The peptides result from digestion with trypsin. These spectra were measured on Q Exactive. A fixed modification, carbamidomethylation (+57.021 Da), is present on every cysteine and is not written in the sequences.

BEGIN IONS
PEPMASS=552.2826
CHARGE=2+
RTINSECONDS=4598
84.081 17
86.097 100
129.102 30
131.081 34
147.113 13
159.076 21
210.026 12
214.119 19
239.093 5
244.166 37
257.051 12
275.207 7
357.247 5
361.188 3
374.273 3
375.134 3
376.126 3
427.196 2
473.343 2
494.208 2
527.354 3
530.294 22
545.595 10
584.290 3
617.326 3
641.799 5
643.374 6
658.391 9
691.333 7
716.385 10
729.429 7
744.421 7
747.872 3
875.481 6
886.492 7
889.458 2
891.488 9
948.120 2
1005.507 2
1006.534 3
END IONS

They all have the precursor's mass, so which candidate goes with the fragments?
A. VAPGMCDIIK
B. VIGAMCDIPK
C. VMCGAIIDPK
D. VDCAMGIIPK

D fits best. The b and y ion matches total 1 for A, 3 for B, 2 for C and 8 for D.

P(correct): 0.99
Peak assignments: immonium L/I (86.097); y2 (244.166); y1-H2O (129.102); immonium K-NH3 (84.081); y1 (147.113); y6 (658.391); y7 (729.429); y3 (357.247); y5 (527.354); b3 (375.134); y8 (889.458)
Looks chimeric with: VNFTLPTGQK, charge 2, m/z 552.81; its peaks: b2 (214.119); b3 (361.188); y5 (530.294); y6 (643.374); y7 (744.421); y8 (891.488)